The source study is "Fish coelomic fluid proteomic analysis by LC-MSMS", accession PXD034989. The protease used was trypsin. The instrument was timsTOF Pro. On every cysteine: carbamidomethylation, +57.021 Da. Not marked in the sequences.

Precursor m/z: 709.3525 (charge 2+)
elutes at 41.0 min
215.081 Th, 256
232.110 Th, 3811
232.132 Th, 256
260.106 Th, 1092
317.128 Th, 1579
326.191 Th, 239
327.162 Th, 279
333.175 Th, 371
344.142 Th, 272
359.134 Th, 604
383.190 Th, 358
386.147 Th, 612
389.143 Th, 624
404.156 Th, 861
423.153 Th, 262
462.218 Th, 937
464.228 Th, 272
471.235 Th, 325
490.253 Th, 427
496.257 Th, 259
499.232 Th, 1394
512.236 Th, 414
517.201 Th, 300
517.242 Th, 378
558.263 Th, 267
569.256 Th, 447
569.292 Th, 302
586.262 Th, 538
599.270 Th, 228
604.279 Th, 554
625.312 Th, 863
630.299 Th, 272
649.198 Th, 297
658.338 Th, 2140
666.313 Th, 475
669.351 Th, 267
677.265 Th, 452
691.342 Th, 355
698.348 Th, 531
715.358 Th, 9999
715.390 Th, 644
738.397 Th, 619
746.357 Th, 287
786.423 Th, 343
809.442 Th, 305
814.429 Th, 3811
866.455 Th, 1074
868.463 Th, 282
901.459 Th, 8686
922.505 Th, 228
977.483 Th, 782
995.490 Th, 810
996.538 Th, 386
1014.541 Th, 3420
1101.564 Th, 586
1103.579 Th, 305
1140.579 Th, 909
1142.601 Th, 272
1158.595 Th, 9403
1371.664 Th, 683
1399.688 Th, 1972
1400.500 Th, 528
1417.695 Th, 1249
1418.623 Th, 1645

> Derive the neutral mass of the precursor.
1416.690 Da = 2 × (m/z − 1.00728).

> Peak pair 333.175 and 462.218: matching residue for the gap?
Measured gap 129.043 versus residue mass 129.043: a match to glutamate (E).

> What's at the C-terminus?
Lysine, i.e. K.

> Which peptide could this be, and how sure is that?
CVGSLSVGPVEGEK (99%)

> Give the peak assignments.
a2 at 232.110; b2 at 260.106; b3 at 317.128; y3 at 333.175; GPVE internal at 383.190; b4-H2O at 386.147; b4 at 404.156; y4 at 462.218; b5-H2O at 499.232; PVEGE internal at 512.236; b5 at 517.242; b6-H2O at 586.262; b6 at 604.279; y6 at 658.338; y7 at 715.358; y8 at 814.429; y9 at 901.459; y10-H2O at 996.538; y10 at 1014.541; y11 at 1101.564; y12-H2O at 1140.579; y12 at 1158.595; precursor at 1417.695

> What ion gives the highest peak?
m/z 715.358: y7, the last 7 residues (GPVEGEK), charge 1+.